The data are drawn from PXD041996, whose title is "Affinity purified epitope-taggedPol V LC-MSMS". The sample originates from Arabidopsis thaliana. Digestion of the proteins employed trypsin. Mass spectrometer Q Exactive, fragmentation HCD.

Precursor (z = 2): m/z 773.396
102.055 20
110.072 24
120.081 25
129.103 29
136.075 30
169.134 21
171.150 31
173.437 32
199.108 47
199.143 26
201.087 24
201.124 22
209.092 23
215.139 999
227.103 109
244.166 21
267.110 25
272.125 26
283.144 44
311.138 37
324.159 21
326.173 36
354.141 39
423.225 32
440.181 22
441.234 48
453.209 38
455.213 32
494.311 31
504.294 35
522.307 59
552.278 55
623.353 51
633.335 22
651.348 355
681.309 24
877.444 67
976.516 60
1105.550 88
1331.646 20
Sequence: VVVSHEPEVEPEPV
Conf.: 99%
Could also be: n/a
Mods: none
Elemental formula: C69H108N16O24
Theoretical neutral mass: 1544.7722 Da
Bonds covered: 7 of 13
Neutral mass: 1544.777 Da
Cleavage: one end was not made by the enzyme
Identified fragments: 102.055 imm. E, 110.072 imm. H, 171.150 a2, 199.108 internal EP-CO, 199.143 b2, 209.092 internal EP-H2O, 215.139 y2, 227.103 internal EP, 267.110 internal HE, 324.159 internal PEP, 326.173 y3-H2O, 354.141 internal SHE, 423.225 y4-H2O, 441.234 y4, 453.209 internal VSHE, 455.213 internal EPEV, 494.311 a5, 504.294 b5-H2O, 522.307 b5, 623.353 a6, 633.335 b6-H2O, 651.348 b6, 681.309 internal PEVEPE, 877.444 b8, 976.516 b9, 1105.550 b10, 1331.646 b12